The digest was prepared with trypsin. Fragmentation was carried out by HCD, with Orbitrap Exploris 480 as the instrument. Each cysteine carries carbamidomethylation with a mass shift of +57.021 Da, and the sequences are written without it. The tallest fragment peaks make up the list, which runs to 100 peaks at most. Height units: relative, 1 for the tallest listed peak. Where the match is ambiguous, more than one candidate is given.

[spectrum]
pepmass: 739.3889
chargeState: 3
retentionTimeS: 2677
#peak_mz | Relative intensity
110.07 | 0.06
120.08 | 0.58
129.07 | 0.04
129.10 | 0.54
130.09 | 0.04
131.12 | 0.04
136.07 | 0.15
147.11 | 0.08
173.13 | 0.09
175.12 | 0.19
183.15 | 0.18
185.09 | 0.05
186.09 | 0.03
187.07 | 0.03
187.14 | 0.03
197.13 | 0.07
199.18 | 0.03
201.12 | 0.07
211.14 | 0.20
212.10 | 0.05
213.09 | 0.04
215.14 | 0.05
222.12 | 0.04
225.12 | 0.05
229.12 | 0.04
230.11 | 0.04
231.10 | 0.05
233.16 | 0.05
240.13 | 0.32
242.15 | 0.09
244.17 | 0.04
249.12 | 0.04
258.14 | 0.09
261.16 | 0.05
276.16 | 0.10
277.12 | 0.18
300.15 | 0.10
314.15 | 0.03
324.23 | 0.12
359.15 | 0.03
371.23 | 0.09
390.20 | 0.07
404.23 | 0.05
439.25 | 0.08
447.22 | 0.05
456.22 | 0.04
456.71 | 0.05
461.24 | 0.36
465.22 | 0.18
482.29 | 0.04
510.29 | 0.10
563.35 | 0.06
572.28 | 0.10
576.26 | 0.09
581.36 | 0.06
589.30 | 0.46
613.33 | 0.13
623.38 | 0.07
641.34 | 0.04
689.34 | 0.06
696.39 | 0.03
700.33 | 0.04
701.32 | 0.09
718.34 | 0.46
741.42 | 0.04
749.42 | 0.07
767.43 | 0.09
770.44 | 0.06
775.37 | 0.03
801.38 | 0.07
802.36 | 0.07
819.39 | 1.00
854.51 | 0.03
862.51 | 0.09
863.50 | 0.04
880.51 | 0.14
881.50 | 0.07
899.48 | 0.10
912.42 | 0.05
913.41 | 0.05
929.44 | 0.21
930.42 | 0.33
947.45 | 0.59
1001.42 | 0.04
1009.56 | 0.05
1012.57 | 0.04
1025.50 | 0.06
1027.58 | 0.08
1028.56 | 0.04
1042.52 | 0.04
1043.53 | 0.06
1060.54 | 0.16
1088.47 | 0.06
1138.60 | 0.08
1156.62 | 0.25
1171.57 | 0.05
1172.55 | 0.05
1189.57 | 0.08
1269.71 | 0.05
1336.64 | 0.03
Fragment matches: y1 175.12; y2 276.16; y3 404.23; y4 461.24; y5 589.30; y6 718.34; y7 819.39; y8 947.45; y9 1060.54; y10 1189.57; y11 1336.64; b2 258.14; b5 581.36; b6 696.39; b7 767.43; b8 880.51; b9 1027.58; b10 1156.62; b11 1269.71; y4-H2O++ 222.12; y5-NH3 572.28; y6-H2O 700.33; y6-NH3 701.32; y7-H2O 801.38; y7-NH3 802.36; y8-H2O 929.44; y8-NH3 930.42; y8-H2O++ 465.22; y9-H2O 1042.52; y10-H2O 1171.57; y10-NH3 1172.55; b2-H2O 240.13; b5-H2O 563.35; b7-H2O 749.42; b8-H2O 862.51; b9-H2O 1009.56; b10-H2O 1138.60; PI-CO internal 183.15; QG internal 186.09; N(+0.98)A internal 187.07; IN(+0.98)-CO internal 201.12; PI internal 211.14; QT-H2O internal 212.10; TE-H2O internal 213.09; IN(+0.98) internal 229.12; QT internal 230.11; TE internal 231.10; LF-CO internal 233.16; IQ internal 242.15; FE-CO internal 249.12; LF internal 261.16; FE internal 277.12; IN(+0.98)A internal 300.15; QGQ internal 314.15; PII internal 324.23; QTE internal 359.15; LFE internal 390.20; PIIN(+0.98) internal 439.25; N(+0.98)ALF internal 447.22; PIIN(+0.98)A internal 510.29; PIIN(+0.98)AL internal 623.38; imm(F) 120.08
Best candidate: EKPIIN(+0.98)ALFEIQTEQGQTR
Estimated confidence: high
PTMs: deamidation on N6
Chemical formula: C97H158N26O33
Cleavages seen: 15 of 18
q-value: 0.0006
Observed mass: 2215.145 Da